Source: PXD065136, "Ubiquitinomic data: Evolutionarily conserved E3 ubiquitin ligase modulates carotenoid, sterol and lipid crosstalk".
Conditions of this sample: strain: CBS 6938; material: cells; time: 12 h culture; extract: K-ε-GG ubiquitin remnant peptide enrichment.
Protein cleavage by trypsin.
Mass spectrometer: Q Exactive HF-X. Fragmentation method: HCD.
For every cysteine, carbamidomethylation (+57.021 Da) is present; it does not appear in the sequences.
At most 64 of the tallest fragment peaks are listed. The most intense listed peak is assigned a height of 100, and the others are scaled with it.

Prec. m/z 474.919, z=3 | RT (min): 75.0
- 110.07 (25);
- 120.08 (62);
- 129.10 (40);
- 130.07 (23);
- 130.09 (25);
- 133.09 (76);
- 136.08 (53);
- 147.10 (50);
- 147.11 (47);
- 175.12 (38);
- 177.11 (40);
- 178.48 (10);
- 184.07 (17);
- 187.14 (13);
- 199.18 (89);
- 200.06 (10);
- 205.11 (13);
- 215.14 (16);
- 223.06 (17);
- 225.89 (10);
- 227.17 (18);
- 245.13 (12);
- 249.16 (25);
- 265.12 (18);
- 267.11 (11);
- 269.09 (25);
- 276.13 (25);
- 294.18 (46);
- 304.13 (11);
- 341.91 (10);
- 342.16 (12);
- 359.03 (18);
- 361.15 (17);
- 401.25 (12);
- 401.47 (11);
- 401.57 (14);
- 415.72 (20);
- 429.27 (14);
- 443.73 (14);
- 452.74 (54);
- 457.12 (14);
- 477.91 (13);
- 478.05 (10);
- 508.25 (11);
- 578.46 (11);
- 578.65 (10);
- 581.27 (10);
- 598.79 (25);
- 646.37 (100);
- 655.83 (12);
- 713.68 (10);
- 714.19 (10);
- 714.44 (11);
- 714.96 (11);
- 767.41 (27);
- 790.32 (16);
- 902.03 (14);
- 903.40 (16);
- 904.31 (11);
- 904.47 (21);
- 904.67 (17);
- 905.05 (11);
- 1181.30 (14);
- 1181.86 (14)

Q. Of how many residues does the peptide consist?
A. It has 11 residues.

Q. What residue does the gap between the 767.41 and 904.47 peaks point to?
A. The interval measures 137.06 and matches histidine (H), residue mass 137.06.

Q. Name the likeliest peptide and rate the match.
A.
1. LLYEHSCLLFK, 0.99

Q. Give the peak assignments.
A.
* 199.18 = a2
* 120.08 = imm F
* 452.74 = y7++
* 136.08 = imm Y
* 147.11 = y1
* 294.18 = y2
* 129.10 = y1-H2O
* 767.41 = y6
* 110.07 = imm H
* 598.79 = y9++
* 130.09 = y1-NH3
* 904.47 = y7
* 227.17 = b2
* 361.15 = int SCL
* 903.40 = b7
* 443.73 = y7-H2O++
* 508.25 = y8-H2O++

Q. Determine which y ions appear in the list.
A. y1, y2, y6, y7 and y9.

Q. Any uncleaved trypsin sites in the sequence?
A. The peptide contains none.

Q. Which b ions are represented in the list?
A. b2 and b7.